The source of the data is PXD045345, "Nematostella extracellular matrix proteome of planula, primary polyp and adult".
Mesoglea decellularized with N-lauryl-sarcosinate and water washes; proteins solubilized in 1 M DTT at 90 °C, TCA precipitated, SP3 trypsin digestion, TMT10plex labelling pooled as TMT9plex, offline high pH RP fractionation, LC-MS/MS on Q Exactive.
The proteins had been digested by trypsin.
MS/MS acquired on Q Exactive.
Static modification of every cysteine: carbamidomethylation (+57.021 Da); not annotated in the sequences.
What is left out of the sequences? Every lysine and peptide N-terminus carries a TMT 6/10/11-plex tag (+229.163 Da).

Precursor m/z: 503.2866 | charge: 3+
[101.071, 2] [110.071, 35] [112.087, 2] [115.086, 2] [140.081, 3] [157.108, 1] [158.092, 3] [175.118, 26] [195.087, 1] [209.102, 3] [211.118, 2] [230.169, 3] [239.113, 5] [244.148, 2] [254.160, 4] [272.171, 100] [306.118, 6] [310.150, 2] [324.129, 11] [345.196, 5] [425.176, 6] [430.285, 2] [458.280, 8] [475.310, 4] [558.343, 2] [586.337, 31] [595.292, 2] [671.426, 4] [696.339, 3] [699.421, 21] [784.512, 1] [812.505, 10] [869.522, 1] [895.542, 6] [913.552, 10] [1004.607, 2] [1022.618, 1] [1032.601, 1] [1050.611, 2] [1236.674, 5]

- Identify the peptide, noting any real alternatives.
  DIQLLTHADPR (prob. 0.99)

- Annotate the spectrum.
  101.071: immonium Q; 110.071: immonium H; 112.087: immonium R-NH3; 157.108: y1-H2O; 158.092: y1-NH3; 175.118: y1; 209.102: internal-HA; 211.118: internal-TH-CO; 230.169: cleaved tag; 239.113: internal-TH; 254.160: y2-H2O; 272.171: y2; 310.150: internal-THA; 324.129: internal-HAD; 345.196: b1; 425.176: internal-THAD; 430.285: a2; 458.280: b2; 558.343: a3; 586.337: b3; 595.292: y5; 671.426: a4; 696.339: y6; 699.421: b4; 784.512: a5; 812.505: b5; 895.542: b6-H2O; 913.552: b6; 1022.618: a7; 1032.601: b7-H2O; 1050.611: b7; 1236.674: b9